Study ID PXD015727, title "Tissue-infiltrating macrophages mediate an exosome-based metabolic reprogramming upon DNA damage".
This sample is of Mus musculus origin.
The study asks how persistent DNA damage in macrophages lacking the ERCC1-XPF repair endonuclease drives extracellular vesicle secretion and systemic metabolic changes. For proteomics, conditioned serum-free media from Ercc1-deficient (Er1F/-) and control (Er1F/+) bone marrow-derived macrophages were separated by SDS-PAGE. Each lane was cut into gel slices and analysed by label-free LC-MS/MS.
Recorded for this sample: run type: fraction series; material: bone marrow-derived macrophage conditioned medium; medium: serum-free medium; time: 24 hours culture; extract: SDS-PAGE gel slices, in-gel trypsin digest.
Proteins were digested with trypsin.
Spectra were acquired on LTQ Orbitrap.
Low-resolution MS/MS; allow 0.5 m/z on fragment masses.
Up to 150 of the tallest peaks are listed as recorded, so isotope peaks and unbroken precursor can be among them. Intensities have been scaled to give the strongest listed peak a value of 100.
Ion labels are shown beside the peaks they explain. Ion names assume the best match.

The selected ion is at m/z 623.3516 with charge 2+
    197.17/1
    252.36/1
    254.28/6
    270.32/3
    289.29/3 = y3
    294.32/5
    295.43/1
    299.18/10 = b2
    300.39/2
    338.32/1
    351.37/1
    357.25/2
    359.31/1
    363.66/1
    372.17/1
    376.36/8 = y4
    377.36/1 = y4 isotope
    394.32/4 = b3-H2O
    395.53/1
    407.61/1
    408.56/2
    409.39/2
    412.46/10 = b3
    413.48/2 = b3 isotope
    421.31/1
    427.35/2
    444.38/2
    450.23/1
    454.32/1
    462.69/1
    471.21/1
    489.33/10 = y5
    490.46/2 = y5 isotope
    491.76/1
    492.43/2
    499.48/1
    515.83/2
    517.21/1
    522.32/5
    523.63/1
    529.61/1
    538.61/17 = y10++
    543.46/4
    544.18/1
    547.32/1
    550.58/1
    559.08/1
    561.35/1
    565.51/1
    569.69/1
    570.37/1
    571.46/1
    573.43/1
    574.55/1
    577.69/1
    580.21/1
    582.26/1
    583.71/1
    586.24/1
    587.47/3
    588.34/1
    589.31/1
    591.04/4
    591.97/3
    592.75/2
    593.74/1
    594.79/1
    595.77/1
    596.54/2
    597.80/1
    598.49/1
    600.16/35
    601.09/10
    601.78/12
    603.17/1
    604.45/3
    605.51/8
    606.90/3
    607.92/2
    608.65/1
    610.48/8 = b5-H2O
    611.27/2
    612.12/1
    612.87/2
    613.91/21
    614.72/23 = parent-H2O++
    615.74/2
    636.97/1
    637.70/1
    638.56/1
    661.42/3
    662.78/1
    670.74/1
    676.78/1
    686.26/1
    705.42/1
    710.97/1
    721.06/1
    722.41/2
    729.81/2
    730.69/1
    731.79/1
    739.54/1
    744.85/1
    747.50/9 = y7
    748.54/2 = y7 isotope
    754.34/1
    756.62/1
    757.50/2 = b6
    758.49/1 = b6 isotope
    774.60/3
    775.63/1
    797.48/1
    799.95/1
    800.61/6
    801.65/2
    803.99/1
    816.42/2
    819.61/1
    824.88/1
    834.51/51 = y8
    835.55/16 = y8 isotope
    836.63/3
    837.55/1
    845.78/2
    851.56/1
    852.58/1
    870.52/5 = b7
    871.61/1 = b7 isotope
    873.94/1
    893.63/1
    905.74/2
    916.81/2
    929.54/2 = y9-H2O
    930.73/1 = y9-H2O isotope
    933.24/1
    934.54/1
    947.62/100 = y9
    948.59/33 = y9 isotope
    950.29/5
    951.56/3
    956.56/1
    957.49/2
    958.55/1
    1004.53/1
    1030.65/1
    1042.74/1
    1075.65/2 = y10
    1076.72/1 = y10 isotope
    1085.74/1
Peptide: (+57.02)-LKLSEELSGGR
Probability correct: 85%
Modified residues: carbamidomethylation on the N-terminus | Chemical formula: C52H92N16O19 | Monoisotopic mass: 1244.6725 Da | Share of listed intensity explained: 55% | Bonds covered: 7 of 10 | Protein: Actin-related protein 3 (Actr3, Q99JY9) | Taxon: Mus musculus | Order not shown by the fragments: G9-R11